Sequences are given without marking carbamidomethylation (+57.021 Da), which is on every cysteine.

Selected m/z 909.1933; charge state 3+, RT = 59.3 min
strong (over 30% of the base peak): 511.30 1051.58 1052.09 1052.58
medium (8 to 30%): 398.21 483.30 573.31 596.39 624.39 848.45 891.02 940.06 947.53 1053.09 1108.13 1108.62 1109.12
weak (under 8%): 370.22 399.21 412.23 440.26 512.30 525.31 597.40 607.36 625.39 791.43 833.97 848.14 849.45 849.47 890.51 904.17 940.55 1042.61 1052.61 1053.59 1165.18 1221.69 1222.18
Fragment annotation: a4 at 370.22 | b4 at 398.21 | a5 or b9(2+) at 483.30 | b5 at 511.30 | b5 iso1 at 512.30 | y5 at 573.31 | a6 at 596.39 | b6-17 at 607.36 | b6 at 624.39 | b6 iso1 at 625.39 | y7 at 791.43 | b14(2+) at 833.97 | y8 at 848.45 | y8 iso1 at 849.45 | b15(2+) at 890.51 | b16(2+) at 940.06 | y9 at 947.53 | y18(2+) at 1052.09 | y19(2+) at 1108.13 | y21(2+) at 1221.69
Putative peptide: LAVNLIPFPRLHFFLVGFAPLTSR
Certainty: 90%
Lower-ranked matches: none
Modifications: none
Chemical formula: C134H205N33O28
Theoretical neutral mass: 2724.5632 Da
Explained intensity: 56%
Bonds covered: 9 of 23
Precursor neutral mass: 2724.558 Da

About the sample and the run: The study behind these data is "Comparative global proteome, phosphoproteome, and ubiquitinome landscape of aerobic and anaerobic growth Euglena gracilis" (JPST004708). Source organism: Euglena gracilis. Digestion enzyme: trypsin. MS2 resolution: low (0.5 m/z tolerance).